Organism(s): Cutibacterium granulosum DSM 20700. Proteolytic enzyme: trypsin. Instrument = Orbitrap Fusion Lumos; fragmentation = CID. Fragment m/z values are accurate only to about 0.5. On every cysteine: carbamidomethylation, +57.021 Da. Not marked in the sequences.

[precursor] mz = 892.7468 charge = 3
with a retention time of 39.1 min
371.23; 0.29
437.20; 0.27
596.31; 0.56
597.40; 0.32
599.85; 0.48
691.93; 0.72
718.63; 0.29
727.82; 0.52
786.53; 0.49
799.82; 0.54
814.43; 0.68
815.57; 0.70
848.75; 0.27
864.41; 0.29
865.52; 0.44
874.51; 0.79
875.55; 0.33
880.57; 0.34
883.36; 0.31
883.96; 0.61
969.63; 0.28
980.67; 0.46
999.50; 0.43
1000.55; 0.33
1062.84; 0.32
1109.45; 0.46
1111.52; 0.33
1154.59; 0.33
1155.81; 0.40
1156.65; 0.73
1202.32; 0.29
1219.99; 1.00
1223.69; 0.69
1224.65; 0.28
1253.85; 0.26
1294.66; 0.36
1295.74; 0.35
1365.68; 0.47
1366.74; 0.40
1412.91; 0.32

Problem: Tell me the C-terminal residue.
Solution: R, arginine.

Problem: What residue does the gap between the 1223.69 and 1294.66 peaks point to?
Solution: Delta = 70.97; match: alanine (A) (residue mass 71.04).

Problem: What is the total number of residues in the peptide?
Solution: It contains 24 residues.

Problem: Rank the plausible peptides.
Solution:
1. THSQVSGNSHYLAANEDDALEYVR (0.99)

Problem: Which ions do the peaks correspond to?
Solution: {"865.52": "y7+", "980.67": "y8+", "1109.45": "y9+", "1223.69": "y10+", "1294.66": "y11+", "1365.68": "y12+", "1062.84": "y19++", "1219.99": "y22++", "599.85": "b11++", "691.93": "b13++", "727.82": "b14++", "848.75": "b16++", "999.50": "b19++", "1202.32": "b22++", "718.63": "b14-H2O++", "437.20": "b4-NH3+ or y3+", "1224.65": "y10+ M+1", "1295.74": "y11+ M+1", "1366.74": "y12+ M+1"}

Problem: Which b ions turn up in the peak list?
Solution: b11, b13, b14, b16, b19 and b22.

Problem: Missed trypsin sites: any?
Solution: The peptide contains none.

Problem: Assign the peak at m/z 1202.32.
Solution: That peak, m/z 1202.32, is b22++: the first 22 residues (THSQVSGNSHYLAANEDDALEY), charge 2+.